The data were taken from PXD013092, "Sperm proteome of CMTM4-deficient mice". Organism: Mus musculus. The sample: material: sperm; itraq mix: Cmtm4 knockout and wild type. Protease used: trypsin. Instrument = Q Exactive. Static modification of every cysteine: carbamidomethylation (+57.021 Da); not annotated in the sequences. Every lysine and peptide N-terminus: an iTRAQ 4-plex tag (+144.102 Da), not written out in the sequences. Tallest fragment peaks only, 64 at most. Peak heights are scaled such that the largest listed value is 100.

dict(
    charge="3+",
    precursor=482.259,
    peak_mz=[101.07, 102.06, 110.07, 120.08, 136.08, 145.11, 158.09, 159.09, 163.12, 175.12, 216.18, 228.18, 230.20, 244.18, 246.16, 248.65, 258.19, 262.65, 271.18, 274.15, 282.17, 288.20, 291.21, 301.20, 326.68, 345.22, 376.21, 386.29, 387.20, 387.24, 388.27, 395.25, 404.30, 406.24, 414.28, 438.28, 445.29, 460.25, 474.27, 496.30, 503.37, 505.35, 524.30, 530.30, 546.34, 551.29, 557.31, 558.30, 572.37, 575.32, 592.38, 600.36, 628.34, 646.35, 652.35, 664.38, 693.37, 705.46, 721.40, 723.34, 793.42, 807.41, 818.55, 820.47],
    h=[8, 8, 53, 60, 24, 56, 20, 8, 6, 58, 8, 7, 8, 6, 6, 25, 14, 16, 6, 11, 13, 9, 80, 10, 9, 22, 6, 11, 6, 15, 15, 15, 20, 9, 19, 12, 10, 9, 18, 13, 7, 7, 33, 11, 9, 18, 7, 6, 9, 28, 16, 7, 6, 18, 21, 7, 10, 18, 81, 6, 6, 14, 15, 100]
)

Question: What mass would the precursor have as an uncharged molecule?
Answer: By the relation M = (m/z − 1.00728) × 3, M is 1443.755 Da.

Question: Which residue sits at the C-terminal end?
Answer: R (arginine).

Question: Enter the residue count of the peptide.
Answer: 11 residues in total.

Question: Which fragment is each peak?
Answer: 101.07 is imm Q, 102.06 is imm E, 110.07 is imm H, 120.08 is imm F, 145.11 is cleaved tag, 158.09 is y1-NH3, 175.12 is y1, 262.65 is b3(2+), 271.18 is y2-NH3, 282.17 is b1, 288.20 is y2, 326.68 is b4(2+), 345.22 is y3, 395.25 is b2, 474.27 is y4, 496.30 is a3, 524.30 is b3, 557.31 is y5-H2O, 575.32 is y5, 628.34 is y6-H2O, 646.35 is y6, 652.35 is b4, 793.42 is y7

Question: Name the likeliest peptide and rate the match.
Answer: HLEQFATEGLR [almost certain, 99%]

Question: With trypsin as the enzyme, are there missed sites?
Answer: None.

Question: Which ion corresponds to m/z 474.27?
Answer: The peak at m/z 474.27 comes from y4, that is, the last 4 residues (EGLR), charge 1+.

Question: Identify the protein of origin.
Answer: Phospholipid-transporting ATPase IA (Atp8a1, P70704), residues 595 to 605.

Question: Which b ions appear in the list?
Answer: b1, b2, b3 and b4.